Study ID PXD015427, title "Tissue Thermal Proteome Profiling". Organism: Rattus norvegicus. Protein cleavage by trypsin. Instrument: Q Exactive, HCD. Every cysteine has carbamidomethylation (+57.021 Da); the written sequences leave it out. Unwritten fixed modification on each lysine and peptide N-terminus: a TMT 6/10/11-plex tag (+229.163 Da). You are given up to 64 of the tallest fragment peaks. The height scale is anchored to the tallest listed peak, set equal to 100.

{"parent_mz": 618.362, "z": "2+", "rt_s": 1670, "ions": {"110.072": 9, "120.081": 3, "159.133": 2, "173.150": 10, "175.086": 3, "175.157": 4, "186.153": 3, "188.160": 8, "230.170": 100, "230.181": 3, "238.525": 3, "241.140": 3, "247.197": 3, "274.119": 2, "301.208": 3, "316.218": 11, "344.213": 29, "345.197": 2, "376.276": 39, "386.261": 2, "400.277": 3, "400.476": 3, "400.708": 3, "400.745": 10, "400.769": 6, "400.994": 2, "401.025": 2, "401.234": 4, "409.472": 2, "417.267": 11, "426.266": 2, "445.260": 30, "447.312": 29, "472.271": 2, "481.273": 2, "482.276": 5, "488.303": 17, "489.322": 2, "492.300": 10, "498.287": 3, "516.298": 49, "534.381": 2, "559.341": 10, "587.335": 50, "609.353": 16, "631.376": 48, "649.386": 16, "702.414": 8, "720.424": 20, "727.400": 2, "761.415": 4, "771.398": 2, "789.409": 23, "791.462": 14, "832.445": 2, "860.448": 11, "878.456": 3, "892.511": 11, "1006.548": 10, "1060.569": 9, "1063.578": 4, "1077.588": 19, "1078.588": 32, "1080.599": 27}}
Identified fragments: y1+ +K 376.276; y2+ +A 447.312; y3+ +W(ox) 649.386; y4+ +A 720.424; y5+ +A 791.462; y6+ +T 892.511; b1+ +N 344.213; b2+ +T 445.260; b3+ +A 516.298; b4+ +A 587.335; b5+ +W(ox) 789.409; b6+ +A 860.448; y3-H2O+ 631.376; y4-H2O+ 702.414; b3-H2O+ 498.287; b5-H2O+ 771.398; a1+ 316.218; a2+ 417.267; a3+ 488.303; a4+ 559.341; a5+ 761.415; precursor-H2O++ 609.353; AW(ox) internal 274.119; whole tag 230.170
Matches:
1. NTAAW(ox)AK [probable]
Mods: oxidation on W5 | Formula: C50[13C]8H92N12[15N]2O15 | Explained intensity: 71% | Bonds covered: 6 of 6 | Observed mass: 1234.709 Da | Stretches of unproven order: none